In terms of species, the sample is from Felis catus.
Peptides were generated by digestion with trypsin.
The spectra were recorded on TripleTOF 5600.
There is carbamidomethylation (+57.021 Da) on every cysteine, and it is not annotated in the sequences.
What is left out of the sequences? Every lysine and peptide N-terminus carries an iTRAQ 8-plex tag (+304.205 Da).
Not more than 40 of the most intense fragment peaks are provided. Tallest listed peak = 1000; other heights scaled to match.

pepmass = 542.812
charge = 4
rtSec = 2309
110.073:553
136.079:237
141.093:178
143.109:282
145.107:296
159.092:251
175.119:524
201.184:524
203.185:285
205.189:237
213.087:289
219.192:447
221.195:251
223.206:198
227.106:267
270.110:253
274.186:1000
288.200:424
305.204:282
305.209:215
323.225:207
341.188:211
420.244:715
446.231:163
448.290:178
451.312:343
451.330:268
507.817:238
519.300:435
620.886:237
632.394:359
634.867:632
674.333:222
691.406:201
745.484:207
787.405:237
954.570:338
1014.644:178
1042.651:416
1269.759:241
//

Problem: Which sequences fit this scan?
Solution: KTGFPEIIMPGDVR
Assignment confidence: almost certain
Alternatives: n/a

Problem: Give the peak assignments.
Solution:
ion	m/z
y(1)	175.119
y(2)	274.186
whole tag	305.209
y(4)	446.231
b(3)++	448.290
b(6)++	634.867
y(6)	674.333
b(7)++	691.406
y(7)	787.405
a(4)	1014.644
b(4)	1042.651

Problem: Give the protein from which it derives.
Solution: Dedicator of cytokinesis 1 (DOCK1, A0ABI7X6X3), residues 433 to 446.

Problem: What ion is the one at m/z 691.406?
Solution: m/z 691.406, ion b(7)++, the first 7 residues (KTGFPEI), charge 2+.

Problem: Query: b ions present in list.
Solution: b3, b4, b6 and b7.